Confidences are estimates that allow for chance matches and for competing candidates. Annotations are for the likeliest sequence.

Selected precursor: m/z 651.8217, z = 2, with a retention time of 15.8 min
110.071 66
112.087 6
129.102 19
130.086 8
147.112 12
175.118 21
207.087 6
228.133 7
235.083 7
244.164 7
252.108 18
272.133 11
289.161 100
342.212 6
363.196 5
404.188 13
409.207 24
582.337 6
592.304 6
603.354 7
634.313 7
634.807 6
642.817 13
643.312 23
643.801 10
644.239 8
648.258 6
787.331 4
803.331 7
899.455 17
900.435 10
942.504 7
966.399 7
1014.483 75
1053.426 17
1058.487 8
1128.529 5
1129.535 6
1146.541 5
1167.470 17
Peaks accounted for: 175.12 y1 +R; 289.16 y2 +N; 404.19 y3 +D; 648.26 y5 +ED; 228.13 b2 +LN; 899.46 b8; 1014.48 b9 +D; 1128.53 b10 +N; 272.13 y2-NH3; 787.33 y6-NH3; 1058.49 y9-NH3; 642.82 p-H2O^2; 643.31 p-NH3^2; 112.09 Imm-R-NH3; 1129.54 b10 iso1
Matches:
1) LNGTLREDDNR (prob. 0.99)
Mods: none | Formula: C51H87N19O21 | Matched intensity: 52% | Backbone bonds with an ion: 5 of 10 | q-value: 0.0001 | Species: Homo sapiens | Precursor neutral mass: 1301.629 Da

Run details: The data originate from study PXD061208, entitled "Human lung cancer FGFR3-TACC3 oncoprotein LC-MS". The sample was prepared from Homo sapiens. Sample details: strain: A549; material: cell lysate immunoprecipitate; genotype: FGFR3 overexpression; extract: anti-FLAG immunoprecipitation. Proteins were cut into peptides with trypsin. Measured on Orbitrap Exploris 480 (HCD).